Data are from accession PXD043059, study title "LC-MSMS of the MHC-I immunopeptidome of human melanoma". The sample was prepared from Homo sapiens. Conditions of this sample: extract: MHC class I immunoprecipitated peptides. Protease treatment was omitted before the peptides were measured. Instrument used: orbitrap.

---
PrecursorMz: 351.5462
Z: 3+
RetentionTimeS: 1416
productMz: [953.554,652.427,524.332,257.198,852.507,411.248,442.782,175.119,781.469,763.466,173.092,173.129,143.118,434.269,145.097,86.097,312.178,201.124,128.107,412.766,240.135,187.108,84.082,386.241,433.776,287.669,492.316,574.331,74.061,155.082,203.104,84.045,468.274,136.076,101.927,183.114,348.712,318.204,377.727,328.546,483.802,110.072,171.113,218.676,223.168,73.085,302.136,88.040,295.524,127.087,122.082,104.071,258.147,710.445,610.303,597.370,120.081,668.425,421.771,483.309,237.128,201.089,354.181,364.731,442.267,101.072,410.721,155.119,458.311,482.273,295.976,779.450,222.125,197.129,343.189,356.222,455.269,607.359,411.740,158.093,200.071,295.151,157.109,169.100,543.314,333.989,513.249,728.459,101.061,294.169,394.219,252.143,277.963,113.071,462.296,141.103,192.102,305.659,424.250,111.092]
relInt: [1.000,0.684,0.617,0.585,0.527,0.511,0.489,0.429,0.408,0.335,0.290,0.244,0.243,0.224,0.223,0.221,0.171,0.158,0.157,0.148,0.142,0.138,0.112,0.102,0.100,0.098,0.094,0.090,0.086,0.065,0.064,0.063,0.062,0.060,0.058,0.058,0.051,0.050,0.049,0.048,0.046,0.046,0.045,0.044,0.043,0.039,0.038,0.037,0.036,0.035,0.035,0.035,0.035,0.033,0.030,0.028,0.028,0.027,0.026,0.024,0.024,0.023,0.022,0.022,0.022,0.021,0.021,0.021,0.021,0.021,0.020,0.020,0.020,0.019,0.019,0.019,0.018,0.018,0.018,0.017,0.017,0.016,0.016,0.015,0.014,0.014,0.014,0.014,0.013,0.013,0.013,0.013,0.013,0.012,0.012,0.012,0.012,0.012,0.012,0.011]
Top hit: VTAEKIVHR
Confidence: 99%
Alternative assignments: none found
Precursor error: +2.8 ppm | Bond coverage: 8 of 8 | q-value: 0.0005 | Species: Homo sapiens | Neutral mass: 1051.617 Da | Order taken from the database: none
Ions assigned: imm(T) at 74.061; imm(E-H2O) at 84.045; imm(K-NH3) at 84.082; imm(L/I) at 86.097; imm(H) at 110.072; internal TA-CO at 145.097; internal TA-H2O at 155.082; y1-H2O at 157.109; y1-NH3 at 158.093; internal TA at 173.092; a2 at 173.129; y1 at 175.119; b2-H2O at 183.114; internal AE at 201.089; b2 at 201.124; internal EK-H2O at 240.135; internal EK at 258.147; y2-H2O at 294.169; y2-NH3 at 295.151; internal TAE at 302.136; y2 at 312.178; y5-NH3++ at 318.204; y3-NH3 at 394.219; y3 at 411.248; internal AEKI at 442.267; y8-H2O++ at 468.274; y4 at 524.332; y5 at 652.427; y6-H2O at 763.466; y6 at 781.469; y7 at 852.507; y8 at 953.554